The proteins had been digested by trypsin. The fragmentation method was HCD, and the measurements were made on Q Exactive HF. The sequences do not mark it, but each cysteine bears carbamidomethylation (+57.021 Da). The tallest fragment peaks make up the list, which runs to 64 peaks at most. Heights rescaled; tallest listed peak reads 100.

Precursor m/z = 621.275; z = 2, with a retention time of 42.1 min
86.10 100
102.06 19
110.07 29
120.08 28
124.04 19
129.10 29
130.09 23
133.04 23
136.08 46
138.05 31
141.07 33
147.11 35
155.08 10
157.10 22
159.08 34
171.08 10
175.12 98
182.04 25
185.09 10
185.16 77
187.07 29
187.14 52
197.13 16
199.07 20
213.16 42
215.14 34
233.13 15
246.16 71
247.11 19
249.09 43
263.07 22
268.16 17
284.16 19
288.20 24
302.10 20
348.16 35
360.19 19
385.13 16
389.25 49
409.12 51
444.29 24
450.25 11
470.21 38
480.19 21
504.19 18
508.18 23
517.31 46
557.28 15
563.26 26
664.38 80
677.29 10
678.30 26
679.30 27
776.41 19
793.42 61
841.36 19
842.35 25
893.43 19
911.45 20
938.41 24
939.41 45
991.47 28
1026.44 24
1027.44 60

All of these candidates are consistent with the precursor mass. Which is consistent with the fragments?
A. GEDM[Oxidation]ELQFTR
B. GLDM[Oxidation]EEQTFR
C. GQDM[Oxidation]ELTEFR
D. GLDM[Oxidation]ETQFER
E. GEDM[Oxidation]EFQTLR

Final answer: E, GEDM[Oxidation]EFQTLR.

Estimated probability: 99%
Fragment annotation:
86.10 → Imm-L/I
102.06 → Imm-E
120.08 → Imm-F
159.08 → a2+
175.12 → y1+
187.07 → b2+
288.20 → y2+
302.10 → b3+
389.25 → y3+
517.31 → y4+
664.38 → y5+
793.42 → y6+
991.47 → y8-CH4SO+